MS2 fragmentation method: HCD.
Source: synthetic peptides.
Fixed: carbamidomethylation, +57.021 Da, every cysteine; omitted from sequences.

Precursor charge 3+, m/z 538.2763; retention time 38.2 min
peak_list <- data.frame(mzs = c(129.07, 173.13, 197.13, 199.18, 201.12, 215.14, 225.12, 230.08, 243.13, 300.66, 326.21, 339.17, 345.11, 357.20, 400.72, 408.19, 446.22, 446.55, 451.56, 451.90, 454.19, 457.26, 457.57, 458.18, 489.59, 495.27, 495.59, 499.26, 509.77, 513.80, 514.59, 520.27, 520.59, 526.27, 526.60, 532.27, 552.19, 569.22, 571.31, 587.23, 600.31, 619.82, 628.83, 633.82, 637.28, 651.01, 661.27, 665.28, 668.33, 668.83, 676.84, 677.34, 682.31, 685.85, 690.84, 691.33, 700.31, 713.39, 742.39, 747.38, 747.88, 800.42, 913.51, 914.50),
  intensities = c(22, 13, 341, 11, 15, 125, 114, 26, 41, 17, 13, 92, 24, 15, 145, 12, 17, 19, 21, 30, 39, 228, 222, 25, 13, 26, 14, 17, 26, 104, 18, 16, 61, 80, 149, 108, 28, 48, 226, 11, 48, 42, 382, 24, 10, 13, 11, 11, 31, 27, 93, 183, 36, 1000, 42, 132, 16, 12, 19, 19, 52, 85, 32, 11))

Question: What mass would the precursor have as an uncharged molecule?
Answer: The value is 1611.807 Da, the product of (m/z − 1.00728) and 3.

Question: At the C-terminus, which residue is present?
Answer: Lysine [K].

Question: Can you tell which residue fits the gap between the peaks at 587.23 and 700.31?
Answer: Here the gap is 113.08, a match for leucine or isoleucine (L/I) with its residue mass of 113.08.

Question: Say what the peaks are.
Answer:
* 685.85 = y(12) 2+
* 628.83 = y(11) 2+
* 457.26 = y(8) 2+
* 571.31 = y(10) 2+
* 457.57 = y(12) 3+
* 677.34 = y(12)-NH3 2+
* 400.72 = y(7) 2+
* 215.14 = a(2)
* 225.12 = b(2)-H2O
* 532.27 = precursor-H2O 3+
* 513.80 = y(9) 2+
* 676.84 = y(12)-H2O 2+
* 339.17 = b(3)-H2O
* 800.42 = y(7)
* 600.31 = y(5)
* 569.22 = b(5)-H2O
* 619.82 = y(11)-H2O 2+
* 243.13 = b(2)
* 454.19 = b(4)-H2O
* 682.31 = b(6)-H2O
* 913.51 = y(8)
* 230.08 = internal ND
* 458.18 = internal INDD
* 345.11 = internal NDD
* 742.39 = y(13) 2+
* 300.66 = y(5) 2+
* 499.26 = y(4)
* 700.31 = b(6)
* 357.20 = y(6) 2+
* 201.12 = internal IS
* 173.13 = internal IS-CO
* 713.39 = y(6)
* 587.23 = b(5)

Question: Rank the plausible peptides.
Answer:
* EINDDIISITHNTK [secure, 99%]